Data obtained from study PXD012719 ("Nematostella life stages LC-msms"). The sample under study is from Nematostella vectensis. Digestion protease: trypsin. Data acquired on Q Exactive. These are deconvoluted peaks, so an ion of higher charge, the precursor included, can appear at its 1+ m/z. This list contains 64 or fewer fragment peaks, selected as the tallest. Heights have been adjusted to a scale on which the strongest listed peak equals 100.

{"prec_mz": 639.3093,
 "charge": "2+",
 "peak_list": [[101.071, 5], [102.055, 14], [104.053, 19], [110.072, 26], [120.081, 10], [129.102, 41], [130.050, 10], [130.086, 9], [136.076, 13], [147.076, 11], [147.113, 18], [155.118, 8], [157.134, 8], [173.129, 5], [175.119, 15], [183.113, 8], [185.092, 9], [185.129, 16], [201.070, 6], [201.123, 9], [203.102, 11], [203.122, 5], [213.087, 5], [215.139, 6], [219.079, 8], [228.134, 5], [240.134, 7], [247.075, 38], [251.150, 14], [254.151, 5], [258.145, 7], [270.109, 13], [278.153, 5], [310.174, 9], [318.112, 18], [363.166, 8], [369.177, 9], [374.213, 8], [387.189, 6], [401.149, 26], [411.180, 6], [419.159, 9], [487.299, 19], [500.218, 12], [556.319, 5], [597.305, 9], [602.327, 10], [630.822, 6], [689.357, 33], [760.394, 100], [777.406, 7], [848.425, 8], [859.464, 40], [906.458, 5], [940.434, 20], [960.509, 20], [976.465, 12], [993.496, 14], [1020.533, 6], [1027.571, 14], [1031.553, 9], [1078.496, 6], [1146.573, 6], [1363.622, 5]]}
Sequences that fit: {"MDATVASDIAQR": "99%"}
Formula: C51H88N16O20S
Monoisotopic mass: 1276.6082 Da
Bond coverage: 10 of 11
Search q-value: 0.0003
Precursor neutral mass: 1276.604 Da
Peak labels: 760.394: y(7), 859.464: y(8), 247.075: b(2), 689.357: y(6), 401.149: b(4)-H2O, 960.509: y(9), 104.053: immonium M, 487.299: y(4), 318.112: b(3), 185.129: internal-IA, 175.119: y(1), 500.218: b(5)-H2O, 602.327: y(5), 201.123: internal-TV, 419.159: b(4), 1031.553: y(10), 183.113: internal-TV-H2O, 157.134: internal-IA-CO, 219.079: a(2), 374.213: y(3), 240.134: internal-VAS-H2O, 258.145: internal-VAS, 387.189: internal-DATV, 1146.573: y(11), 173.129: internal-TV-CO, 101.071: immonium Q